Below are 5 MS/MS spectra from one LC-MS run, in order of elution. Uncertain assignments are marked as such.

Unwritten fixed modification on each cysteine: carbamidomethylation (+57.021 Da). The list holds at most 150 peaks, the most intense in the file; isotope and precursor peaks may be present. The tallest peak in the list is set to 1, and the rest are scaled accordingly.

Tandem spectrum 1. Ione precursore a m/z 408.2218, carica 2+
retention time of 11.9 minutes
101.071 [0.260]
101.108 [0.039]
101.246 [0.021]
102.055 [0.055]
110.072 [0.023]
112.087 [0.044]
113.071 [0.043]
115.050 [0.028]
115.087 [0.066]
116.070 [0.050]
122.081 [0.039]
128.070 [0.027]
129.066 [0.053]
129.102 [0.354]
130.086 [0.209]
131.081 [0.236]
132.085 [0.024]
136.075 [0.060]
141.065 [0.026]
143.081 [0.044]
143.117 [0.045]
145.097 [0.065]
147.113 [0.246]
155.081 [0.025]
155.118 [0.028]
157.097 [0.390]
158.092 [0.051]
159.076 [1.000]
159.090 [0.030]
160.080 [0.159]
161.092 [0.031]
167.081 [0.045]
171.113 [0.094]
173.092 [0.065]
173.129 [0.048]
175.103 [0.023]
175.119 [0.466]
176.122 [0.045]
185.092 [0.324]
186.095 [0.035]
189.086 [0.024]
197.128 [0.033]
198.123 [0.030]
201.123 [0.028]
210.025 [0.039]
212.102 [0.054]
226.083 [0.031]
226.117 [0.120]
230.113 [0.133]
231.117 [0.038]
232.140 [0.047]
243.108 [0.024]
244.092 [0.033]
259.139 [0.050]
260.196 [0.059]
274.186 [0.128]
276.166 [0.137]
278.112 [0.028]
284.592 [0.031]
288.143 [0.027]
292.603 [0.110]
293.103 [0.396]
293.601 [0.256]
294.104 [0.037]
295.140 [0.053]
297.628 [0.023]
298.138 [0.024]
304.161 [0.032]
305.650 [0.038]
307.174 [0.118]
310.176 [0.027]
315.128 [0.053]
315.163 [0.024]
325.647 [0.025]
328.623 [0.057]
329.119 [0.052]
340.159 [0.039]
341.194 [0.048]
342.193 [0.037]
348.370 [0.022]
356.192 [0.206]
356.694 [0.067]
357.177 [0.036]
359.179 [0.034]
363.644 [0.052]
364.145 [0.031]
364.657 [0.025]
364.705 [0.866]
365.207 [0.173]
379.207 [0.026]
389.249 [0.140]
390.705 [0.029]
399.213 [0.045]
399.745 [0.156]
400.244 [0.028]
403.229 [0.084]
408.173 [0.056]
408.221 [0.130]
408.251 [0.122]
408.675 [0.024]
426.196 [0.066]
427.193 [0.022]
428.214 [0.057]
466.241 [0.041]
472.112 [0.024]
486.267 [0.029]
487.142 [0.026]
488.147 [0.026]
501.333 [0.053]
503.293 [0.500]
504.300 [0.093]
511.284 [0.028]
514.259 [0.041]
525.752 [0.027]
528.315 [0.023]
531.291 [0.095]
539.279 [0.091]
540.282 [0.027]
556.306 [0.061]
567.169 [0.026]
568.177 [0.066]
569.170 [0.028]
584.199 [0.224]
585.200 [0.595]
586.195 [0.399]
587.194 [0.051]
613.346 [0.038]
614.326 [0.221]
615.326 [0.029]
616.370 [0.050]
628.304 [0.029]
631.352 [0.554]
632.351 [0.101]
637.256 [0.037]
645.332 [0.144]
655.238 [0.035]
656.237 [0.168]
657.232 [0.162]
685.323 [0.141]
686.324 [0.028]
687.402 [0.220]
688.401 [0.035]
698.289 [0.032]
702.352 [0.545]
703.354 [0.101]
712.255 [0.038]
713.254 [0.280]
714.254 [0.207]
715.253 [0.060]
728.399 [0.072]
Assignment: SPQNLTR, 98%
Chemical formula: C33H58N12O12
Explained intensity: 34%
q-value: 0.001
Neutral mass: 814.429 Da
Residues the ladder does not order: none
Fragment assignments: 101.071: Imm-Q; 112.087: Imm-R-NH3; 157.097: a2; 158.092: y1-NH3; 167.081: b2-H2O; 175.119: y1; 176.122: y1 isotope; 185.092: b2; 186.095: b2 isotope; 259.139: y2-NH3; 276.166: y2; 295.140: b3-H2O; 307.174: y5-H2O²⁺; 340.159: internal PQN; 356.192: y6-NH3²⁺; 356.694: y6-NH3²⁺ isotope; 364.705: y6²⁺; 365.207: y6²⁺ isotope; 389.249: y3; 399.213: parent-H2O²⁺; 408.221: parent²⁺; 427.193: b4; 486.267: y4-NH3; 503.293: y4; 504.300: y4 isotope; 613.346: y5-H2O; 614.326: y5-NH3; 615.326: y5-NH3 isotope; 631.352: y5; 632.351: y5 isotope; 728.399: y6

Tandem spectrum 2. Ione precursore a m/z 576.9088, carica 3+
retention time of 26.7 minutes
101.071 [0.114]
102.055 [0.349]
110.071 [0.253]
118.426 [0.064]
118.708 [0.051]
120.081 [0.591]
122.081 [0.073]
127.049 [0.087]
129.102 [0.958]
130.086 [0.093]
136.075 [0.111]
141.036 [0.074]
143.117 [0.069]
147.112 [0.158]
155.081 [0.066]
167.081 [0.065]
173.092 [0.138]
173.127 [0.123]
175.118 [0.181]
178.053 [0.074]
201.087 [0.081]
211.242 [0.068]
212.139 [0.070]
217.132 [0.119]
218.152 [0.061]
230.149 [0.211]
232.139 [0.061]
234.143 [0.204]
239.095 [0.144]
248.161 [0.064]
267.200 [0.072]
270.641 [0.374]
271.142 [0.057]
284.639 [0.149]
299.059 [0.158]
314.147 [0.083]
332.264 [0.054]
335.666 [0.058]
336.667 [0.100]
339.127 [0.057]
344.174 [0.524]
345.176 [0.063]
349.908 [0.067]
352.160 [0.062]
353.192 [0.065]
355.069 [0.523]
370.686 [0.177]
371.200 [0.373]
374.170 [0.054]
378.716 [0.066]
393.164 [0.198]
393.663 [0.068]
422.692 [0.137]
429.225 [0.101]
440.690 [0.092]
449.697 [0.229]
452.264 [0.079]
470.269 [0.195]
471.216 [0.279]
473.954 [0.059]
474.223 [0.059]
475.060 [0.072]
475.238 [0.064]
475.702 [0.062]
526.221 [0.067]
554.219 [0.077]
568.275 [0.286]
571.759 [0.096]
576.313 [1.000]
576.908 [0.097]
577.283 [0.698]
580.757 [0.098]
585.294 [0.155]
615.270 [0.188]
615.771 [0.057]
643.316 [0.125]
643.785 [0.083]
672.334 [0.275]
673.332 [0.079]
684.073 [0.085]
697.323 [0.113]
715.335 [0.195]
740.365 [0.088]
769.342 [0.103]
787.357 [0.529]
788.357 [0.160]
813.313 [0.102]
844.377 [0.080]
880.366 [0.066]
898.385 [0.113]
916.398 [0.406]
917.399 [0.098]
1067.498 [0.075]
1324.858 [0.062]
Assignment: unknown
Neutral mass: 1727.705 Da

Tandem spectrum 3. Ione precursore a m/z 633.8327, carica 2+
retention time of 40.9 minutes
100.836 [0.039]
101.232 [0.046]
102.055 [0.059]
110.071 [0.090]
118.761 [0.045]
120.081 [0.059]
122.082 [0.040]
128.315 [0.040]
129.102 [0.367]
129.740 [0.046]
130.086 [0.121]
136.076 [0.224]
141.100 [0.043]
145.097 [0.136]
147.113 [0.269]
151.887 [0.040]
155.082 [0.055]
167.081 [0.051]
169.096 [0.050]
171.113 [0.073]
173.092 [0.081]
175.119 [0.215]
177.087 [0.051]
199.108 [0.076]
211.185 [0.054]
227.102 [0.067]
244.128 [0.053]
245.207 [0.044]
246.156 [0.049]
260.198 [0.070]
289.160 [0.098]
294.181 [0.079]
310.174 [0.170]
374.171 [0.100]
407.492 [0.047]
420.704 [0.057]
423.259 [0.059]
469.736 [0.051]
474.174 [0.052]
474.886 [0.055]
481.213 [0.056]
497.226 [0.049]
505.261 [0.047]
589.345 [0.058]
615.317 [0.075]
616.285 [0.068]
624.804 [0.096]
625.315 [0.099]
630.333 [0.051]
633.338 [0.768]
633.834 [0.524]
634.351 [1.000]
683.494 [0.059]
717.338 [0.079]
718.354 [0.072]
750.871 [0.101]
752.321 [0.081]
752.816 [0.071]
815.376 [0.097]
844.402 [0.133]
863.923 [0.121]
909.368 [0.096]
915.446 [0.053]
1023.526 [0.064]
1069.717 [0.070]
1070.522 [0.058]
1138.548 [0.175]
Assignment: KDEATAVELYK, 90%
Chemical formula: C56H91N13O20
Explained intensity: 26%
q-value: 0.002
Neutral mass: 1265.651 Da
Residues the ladder does not order: E3-A6, V7-E8
Fragment assignments: 102.055: Imm-E; 129.102: y1-H2O; 130.086: y1-NH3; 136.076: Imm-Y; 147.113: y1; 227.102: b2-NH3; 244.128: b2; 310.174: y2; 423.259: y3; 505.261: internal VELY; 616.285: b6; 625.315: parent-NH3²⁺; 844.402: b8; 1023.526: y9; 1138.548: y10

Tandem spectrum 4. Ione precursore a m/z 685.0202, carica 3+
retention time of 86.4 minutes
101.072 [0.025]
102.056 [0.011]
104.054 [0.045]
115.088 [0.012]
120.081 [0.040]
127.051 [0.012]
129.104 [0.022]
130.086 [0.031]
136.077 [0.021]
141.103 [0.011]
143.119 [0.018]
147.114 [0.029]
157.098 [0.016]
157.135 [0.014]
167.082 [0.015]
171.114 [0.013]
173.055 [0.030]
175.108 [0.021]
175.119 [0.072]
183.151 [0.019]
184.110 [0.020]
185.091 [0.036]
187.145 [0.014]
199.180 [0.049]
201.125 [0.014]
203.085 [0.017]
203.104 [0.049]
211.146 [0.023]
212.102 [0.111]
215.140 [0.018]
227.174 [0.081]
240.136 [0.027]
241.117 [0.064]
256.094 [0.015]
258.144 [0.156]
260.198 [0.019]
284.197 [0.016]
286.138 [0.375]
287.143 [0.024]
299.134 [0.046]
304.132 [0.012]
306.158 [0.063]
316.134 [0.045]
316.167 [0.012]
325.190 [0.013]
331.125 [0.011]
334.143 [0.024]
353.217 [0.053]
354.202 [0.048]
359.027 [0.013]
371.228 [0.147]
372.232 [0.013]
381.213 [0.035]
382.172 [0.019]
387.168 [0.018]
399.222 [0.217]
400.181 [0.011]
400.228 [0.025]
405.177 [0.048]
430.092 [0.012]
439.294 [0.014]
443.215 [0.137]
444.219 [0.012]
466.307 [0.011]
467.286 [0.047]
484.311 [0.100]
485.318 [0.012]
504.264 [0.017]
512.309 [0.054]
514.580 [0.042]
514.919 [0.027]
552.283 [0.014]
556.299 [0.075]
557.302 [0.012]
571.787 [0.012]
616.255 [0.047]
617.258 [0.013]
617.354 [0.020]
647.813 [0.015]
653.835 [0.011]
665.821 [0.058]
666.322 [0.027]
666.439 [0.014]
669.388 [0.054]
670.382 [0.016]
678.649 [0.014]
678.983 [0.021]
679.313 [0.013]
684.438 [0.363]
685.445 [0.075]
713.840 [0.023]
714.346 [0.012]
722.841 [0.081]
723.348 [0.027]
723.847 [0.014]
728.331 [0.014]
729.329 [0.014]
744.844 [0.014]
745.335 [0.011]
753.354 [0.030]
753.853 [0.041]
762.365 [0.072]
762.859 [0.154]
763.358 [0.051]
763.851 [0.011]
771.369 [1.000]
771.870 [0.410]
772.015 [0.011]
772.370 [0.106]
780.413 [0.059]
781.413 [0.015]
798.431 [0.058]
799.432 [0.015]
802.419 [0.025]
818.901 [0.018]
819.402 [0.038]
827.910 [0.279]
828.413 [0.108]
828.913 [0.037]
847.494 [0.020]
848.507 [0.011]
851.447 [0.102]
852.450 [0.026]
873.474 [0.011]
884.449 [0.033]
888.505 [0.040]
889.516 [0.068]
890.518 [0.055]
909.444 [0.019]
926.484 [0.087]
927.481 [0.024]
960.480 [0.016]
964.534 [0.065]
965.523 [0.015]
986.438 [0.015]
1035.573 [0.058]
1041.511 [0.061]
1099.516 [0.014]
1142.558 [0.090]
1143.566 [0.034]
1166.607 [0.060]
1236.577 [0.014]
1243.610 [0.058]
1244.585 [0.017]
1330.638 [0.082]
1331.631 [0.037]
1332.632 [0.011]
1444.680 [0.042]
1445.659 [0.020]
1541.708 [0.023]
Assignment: no confident match
Neutral mass: 2052.039 Da

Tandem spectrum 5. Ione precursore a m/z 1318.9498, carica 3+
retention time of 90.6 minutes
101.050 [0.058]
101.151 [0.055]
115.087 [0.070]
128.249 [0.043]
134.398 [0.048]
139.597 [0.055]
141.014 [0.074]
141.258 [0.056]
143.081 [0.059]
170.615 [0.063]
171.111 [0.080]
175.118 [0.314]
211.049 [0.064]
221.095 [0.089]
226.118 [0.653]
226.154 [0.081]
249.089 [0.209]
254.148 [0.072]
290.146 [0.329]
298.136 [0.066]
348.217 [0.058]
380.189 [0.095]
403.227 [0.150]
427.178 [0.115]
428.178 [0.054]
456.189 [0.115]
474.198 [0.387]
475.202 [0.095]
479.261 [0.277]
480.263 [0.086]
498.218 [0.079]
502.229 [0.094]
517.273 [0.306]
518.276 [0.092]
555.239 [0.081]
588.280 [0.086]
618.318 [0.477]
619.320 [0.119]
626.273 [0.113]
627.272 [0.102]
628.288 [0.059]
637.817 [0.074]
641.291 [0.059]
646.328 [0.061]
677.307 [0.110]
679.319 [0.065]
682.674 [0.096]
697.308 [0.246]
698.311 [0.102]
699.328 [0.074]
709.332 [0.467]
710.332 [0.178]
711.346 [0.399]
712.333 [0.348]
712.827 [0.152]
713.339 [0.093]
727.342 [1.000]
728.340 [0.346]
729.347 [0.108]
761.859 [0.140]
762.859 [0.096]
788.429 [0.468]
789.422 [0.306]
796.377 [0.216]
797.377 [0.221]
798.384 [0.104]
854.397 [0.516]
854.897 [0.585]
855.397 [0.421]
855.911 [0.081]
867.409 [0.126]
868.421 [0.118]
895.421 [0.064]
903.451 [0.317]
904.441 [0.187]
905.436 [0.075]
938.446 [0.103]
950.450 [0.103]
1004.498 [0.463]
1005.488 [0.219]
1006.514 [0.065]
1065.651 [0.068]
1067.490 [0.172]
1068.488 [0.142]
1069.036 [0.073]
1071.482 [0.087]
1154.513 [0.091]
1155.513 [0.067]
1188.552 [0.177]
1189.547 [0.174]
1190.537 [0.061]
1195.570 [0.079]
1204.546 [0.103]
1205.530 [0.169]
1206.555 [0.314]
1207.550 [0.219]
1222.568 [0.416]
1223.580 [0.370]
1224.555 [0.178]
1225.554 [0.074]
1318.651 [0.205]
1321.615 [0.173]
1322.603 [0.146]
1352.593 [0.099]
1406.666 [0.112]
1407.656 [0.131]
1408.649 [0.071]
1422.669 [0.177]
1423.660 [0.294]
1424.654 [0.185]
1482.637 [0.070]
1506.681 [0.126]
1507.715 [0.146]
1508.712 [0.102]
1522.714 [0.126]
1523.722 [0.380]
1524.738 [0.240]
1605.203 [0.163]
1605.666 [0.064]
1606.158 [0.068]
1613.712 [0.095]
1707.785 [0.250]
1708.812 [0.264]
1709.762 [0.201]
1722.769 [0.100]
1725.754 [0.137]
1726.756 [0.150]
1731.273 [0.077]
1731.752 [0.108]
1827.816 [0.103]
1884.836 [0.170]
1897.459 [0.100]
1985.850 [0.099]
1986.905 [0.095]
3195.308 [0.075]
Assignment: no confident match
Neutral mass: 3953.828 Da

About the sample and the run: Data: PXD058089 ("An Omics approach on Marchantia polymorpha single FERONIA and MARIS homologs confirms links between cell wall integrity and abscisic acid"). The sample derives from Marchantia polymorpha. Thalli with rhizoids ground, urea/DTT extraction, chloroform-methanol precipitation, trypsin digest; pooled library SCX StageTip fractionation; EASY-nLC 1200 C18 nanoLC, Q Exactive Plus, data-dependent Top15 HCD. The sample: run type: fraction series; material: thallus with rhizoids; pooled conditions: Tak-1, Tak-2, Mpfer-1, Mpmri-1; extract: strong cation exchange fractionation; fraction: SCX fraction 6. Peptides were generated by digestion with trypsin. Instrument: Q Exactive Plus, HCD.